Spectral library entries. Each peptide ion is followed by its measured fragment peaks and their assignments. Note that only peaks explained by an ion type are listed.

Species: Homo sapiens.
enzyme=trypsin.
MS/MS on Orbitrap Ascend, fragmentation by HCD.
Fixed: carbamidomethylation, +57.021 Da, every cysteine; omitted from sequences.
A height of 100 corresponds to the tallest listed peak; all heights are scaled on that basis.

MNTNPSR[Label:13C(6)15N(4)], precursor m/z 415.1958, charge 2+
167.115	9	y1-H2O
246.085	21	b2
369.213	64	y3
483.243	33	y4
584.307	100	y5
680.329	14	y6-H2O
681.340	19	y6-NH3
698.344	78	y6
Match probability: 99%